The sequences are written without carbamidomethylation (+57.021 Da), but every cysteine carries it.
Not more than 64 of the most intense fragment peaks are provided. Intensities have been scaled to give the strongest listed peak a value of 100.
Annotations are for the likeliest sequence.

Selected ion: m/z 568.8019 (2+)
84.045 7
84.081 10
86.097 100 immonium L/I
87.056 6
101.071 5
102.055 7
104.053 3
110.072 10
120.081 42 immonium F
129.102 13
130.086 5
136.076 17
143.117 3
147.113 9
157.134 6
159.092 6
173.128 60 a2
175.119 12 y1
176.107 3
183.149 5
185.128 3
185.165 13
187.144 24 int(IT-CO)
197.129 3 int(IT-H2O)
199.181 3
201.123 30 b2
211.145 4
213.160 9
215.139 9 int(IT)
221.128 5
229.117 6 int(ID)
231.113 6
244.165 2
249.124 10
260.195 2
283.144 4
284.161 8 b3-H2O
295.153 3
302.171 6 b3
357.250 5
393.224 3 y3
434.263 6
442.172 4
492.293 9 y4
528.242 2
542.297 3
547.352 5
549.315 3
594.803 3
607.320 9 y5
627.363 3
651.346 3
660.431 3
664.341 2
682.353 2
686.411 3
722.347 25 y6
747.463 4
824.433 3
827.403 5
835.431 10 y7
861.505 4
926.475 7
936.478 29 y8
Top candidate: SITIDDVFAR
Certainty: 0.99
Could also be: n/a
Mods: none | Elemental formula: C50H81N13O17 | Matched intensity: 61% | Bonds covered: 7 of 9 | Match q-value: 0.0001 | Measured neutral mass: 1135.589 Da

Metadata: Biological source: Giardia lamblia ATCC 50803. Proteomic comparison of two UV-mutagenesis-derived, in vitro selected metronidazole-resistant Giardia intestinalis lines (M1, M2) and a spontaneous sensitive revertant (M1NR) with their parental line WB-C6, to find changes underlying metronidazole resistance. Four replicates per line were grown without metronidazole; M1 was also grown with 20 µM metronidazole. Conditions of this sample: material: trophozoite cells; medium: TYI-S-33; strain: WB-C6; genotype: parental, metronidazole sensitive. The proteins underwent trypsin digestion. Precursors were fragmented using HCD; instrument: Q Exactive Plus.